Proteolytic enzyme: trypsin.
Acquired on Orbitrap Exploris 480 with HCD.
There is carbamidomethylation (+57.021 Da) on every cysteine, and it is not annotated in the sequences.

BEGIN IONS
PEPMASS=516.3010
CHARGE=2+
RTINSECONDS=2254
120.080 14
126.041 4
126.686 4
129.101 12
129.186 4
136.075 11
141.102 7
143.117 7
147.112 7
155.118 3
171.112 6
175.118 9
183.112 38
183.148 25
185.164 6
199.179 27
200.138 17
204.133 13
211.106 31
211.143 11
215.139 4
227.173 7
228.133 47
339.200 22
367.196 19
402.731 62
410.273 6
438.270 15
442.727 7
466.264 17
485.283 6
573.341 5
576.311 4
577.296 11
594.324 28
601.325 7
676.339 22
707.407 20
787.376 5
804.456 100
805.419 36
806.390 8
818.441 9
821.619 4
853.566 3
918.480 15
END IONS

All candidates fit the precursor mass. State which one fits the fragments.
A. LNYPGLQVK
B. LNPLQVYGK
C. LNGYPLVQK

LNPLQVYGK, labeled B.

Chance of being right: 90%
Explained peaks: y1+ +K at 147.112; y2+ +G at 204.133; y3+ +Y at 367.196; y4+ +V at 466.264; y5+ +Q at 594.324; y6+ +L at 707.407; y7+ +P at 804.456; y7++ at 402.731; b2+ +LN at 228.133; b4+ +PL at 438.270; y1-H2O+ at 129.101; y5-NH3+ at 577.296; b2-NH3+ at 211.106; a2+ at 200.138; a4+ at 410.273; PL-CO internal at 183.148; PL internal at 211.143; PLQ internal at 339.200; imm(Y) at 136.075